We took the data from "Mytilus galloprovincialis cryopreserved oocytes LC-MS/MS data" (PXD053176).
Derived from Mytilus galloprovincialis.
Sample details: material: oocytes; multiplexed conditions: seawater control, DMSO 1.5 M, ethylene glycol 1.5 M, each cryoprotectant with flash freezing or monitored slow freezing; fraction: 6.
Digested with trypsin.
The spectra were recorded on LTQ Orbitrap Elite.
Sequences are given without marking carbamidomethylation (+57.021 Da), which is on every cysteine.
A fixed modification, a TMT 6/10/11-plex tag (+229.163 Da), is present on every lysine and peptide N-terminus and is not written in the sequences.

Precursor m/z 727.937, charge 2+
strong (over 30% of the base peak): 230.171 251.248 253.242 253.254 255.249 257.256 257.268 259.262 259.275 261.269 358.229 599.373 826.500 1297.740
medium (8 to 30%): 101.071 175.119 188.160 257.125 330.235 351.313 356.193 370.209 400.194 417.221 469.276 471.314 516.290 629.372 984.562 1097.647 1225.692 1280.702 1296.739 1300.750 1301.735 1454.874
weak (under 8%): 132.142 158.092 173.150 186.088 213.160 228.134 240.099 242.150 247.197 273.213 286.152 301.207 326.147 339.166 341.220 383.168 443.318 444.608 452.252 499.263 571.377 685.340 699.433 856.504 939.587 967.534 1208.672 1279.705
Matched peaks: 175.119 y1, 417.221 y4, 516.290 y5, 629.372 y6, 856.504 y8, 984.562 y9, 1097.647 y10, 358.229 b1, 471.314 b2, 599.373 b3, 826.500 b5, 939.587 b6, 158.092 y1-NH3, 286.152 y2-NH3, 400.194 y4-NH3, 499.263 y5-NH3, 967.534 y9-NH3, 330.235 a1, 443.318 a2, 571.377 a3, 1454.874 prec, 341.220 internal-QVI, 356.193 internal-QQV, 370.209 internal-IQQ, 469.276 internal-IQQV, 101.071 immonium Q, 230.171 tag ion
Proposed sequence: QIQQVIVGGQR (prob. 99%)
PTMs: only the fixed ones; Intensity explained: 39%